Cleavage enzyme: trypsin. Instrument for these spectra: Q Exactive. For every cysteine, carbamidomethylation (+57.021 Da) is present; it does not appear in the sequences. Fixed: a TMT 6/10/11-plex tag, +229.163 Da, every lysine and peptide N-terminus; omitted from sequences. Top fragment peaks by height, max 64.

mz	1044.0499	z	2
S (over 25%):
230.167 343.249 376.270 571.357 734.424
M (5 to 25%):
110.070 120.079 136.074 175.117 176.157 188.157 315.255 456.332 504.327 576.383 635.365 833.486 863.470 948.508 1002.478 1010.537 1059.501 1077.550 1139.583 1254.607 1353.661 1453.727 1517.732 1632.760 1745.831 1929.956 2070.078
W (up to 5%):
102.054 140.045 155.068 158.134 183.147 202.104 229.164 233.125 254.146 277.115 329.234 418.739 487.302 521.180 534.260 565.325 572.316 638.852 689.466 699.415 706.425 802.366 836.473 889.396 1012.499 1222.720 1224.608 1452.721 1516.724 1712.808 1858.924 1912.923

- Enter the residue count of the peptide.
  A total of 13 residues.

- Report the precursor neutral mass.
  Neutral mass = 2 × (m/z − 1.00728) = 2086.085 Da.

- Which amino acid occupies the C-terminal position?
  It is lysine (K).

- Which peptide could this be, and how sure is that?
  - LLDYVDEFEVMQK (confidence 0.90)

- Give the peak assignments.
  376.270 y1 | 504.327 y2 | 635.365 y3 | 863.470 y5 | 1010.537 y6 | 1139.583 y7 | 1254.607 y8 | 1516.724 y10 | 343.249 b1 | 456.332 b2 | 571.357 b3 | 734.424 b4 | 833.486 b5 | 948.508 b6 | 1077.550 b7 | 1224.608 b8 | 1353.661 b9 | 1452.721 b10 | 487.302 y2-NH3 | 315.255 a1 | 706.425 a4 | 277.115 int(EF) | 521.180 int(DEFE) | 102.054 imm E | 120.079 imm F | 136.074 imm Y | 230.167 tag ion

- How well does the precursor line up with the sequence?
  Computed m/z 1044.0604, giving -10.0 ppm error.

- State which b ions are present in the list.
  b1, b2, b3, b4, b5, b6, b7, b8, b9 and b10.